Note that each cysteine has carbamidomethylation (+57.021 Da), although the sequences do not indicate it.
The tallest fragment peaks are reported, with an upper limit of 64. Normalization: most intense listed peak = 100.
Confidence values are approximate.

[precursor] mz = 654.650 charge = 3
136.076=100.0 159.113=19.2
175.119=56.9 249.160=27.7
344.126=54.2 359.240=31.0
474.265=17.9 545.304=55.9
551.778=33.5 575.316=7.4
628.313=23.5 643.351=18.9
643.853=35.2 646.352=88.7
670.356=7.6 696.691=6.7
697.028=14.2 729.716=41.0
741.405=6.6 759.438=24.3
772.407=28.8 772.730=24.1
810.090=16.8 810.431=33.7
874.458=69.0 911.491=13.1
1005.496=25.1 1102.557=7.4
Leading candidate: LYDTYGFPMDLTADIAR 0.99
Modified residues: none
Calculated mass: 1960.9241 Da
Protein: Alanine--tRNA ligase (alaS, Q88EI8)
Neutral mass: 1960.928 Da
Residues whose order the peaks leave open: L1-F7, I15-A16
Fragment matches:
136.076=100.0[Imm-Y] 159.113=19.2[?]
175.119=56.9[y1] 249.160=27.7[a2]
344.126=54.2[internal-PMD] 359.240=31.0[y3]
474.265=17.9[y4] 545.304=55.9[y5]
551.778=33.5[y10 2+] 575.316=7.4[?]
628.313=23.5[?] 643.351=18.9[?]
643.853=35.2[?] 646.352=88.7[y6]
670.356=7.6[?] 696.691=6.7[?]
697.028=14.2[?] 729.716=41.0[?]
741.405=6.6[?] 759.438=24.3[y7]
772.407=28.8[?] 772.730=24.1[?]
810.090=16.8[?] 810.431=33.7[?]
874.458=69.0[y8] 911.491=13.1[?]
1005.496=25.1[y9] 1102.557=7.4[y10]

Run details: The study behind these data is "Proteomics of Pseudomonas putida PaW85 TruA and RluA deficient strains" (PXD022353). Derived from Pseudomonas putida KT2440. Conditions of this sample: strain: PaW85 (KT2440 isogenic); material: whole cells; genotype: truA deletion; medium: M9 glucose + casamino acids; time: mid-log phase. Digestion was done with trypsin. Instrument used: LTQ Orbitrap XL.